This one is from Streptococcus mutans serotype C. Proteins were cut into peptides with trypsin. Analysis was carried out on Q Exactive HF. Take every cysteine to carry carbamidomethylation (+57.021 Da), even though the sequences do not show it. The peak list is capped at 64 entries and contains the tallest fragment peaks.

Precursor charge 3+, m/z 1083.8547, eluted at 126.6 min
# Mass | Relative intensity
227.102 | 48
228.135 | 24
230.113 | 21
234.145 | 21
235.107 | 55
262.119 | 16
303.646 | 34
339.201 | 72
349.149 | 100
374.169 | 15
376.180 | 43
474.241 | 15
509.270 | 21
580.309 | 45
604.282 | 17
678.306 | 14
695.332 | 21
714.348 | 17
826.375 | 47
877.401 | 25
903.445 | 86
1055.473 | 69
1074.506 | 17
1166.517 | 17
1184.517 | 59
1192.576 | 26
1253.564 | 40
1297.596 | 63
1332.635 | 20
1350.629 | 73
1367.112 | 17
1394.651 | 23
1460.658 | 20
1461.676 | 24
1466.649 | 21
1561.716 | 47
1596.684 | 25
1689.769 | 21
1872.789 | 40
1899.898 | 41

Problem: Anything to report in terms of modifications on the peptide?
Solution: None to report.

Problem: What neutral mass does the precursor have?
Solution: Applying (m/z − 1.00728) × 3 yields 3248.542 Da.

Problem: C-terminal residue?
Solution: That is lysine (K).

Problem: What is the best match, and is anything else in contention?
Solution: AQDGKDVYTTLSAPIQTYLETQMDAFQSK
Assignment confidence: confident, 99%
Could also be: none close

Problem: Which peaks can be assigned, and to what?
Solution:
  230.11 QT internal
  234.15 y2
  339.20 PIQ internal
  509.27 y4
  580.31 y5
  678.31 y6-17
  695.33 y6
  714.35 b7
  826.38 y7
  877.40 b8
  1055.47 y9
  1166.52 y10-18
  1184.52 y10
  1192.58 b11
  1297.60 y11
  1332.64 b13-18
  1350.63 b13
  1460.66 y12
  1561.72 y13
  1689.77 y14
  1899.90 y16

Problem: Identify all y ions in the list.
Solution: y2, y4, y5, y6, y7, y9, y10, y11, y12, y13, y14 and y16.